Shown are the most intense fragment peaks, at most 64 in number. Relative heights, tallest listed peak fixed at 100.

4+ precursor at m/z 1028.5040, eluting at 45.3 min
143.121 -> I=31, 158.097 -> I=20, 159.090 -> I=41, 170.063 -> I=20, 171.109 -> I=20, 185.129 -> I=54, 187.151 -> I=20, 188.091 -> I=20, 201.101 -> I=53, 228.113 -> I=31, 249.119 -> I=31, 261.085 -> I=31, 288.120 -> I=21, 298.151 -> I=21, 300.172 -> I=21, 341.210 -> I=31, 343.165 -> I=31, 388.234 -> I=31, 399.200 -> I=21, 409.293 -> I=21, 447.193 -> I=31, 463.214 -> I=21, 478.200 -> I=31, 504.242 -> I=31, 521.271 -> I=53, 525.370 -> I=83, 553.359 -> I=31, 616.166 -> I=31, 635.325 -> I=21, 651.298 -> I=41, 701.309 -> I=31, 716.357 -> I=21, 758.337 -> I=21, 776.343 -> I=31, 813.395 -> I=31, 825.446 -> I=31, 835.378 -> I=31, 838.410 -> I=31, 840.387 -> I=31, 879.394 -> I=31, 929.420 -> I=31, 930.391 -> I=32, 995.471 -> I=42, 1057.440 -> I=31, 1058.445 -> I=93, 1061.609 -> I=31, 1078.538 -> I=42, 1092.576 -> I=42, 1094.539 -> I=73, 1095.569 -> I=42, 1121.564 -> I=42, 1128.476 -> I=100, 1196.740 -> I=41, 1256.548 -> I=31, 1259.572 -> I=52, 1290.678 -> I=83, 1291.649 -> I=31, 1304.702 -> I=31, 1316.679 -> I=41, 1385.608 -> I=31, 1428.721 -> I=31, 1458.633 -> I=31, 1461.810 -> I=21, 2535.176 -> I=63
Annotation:
521.271: y4
1057.440: y8
1128.476: y9 +A
1256.548: y11 +GA
185.129: b2 +LA
463.214: b4 +YD
995.471: b9
1094.539: b10 +V
1304.702: b12 +PI
504.242: y4-NH3
Call: LAYDGFLSQVPILPGHVYAINDALSAEGAAEDYETC[Carbamidomethyl]LK, probability 0.90
Elemental formula: C185H280N44O60S; Mass error: -1.5 ppm; Intensity explained: 20%; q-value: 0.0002; Protein match: Probable 6-phosphogluconolactonase (E5676_scaffold376G00230, A0A5A7TID0); Location: 157-194; Species: Cucumis melo; Observed mass: 4109.987 Da; Order not shown by the fragments: L1-A2, Y3-D4, G5-Q9, P11-I12, L13-E27, G28-A29, E31-E34, T35-K38

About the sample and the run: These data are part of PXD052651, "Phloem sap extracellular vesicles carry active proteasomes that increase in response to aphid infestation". Biological source: Cucumis melo var. momordica. Experimental condition: material: phloem sap extracellular vesicles. Proteins were proteolysed with trypsin. Recorded on TripleTOF 5600.